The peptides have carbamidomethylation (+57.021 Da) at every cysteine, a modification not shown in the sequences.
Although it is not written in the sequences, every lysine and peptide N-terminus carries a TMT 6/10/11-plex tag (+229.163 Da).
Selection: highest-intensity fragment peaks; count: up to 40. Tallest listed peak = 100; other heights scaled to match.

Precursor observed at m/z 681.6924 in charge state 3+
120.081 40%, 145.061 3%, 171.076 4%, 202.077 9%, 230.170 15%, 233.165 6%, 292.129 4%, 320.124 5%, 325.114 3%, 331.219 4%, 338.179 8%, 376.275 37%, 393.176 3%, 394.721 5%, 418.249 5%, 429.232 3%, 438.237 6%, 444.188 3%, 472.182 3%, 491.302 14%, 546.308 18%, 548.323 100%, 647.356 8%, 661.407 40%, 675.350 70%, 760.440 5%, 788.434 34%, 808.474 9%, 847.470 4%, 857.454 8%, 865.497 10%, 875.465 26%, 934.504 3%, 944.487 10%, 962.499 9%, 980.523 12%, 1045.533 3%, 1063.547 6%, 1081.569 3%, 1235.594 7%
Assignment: TSQELSSTN[Deamidated]GFLGDK
Reliability: 0.99
Modified residues: deamidation on N9
Elemental formula: C82[13C]8H145N19[15N]2O32
Calculated mass: 2042.0574 Da
Precursor error: -1.0 ppm
Intensity explained: 90%
Bond coverage: 14 of 14
Peak identities: 120.08 is immonium F, 230.17 is intact tag, 320.12 is int. N[Deamidated]GF, 331.22 is b1, 376.28 is y1, 418.25 is b2, 491.30 is y2, 546.31 is b3, 548.32 is y3, 647.36 is a4, 661.41 is y4, 675.35 is b4, 760.44 is a5, 788.43 is b5, 808.47 is y5, 847.47 is a6, 857.45 is b6-H2O, 865.50 is y6, 875.47 is b6, 934.50 is a7, 944.49 is b7-H2O, 962.50 is b7, 980.52 is y7, 1045.53 is b8-H2O, 1063.55 is b8, 1081.57 is y8, 1235.59 is b10

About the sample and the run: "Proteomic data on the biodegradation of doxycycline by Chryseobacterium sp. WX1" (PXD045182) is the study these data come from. Source organism: Chryseobacterium sp. P567. Sample conditions: strain: WX1; material: cells; time: 24 h; medium: doxycycline degradation medium. Protein cleavage by trypsin. The mass spectrometer used was Orbitrap Exploris 480, with HCD as the fragmentation method.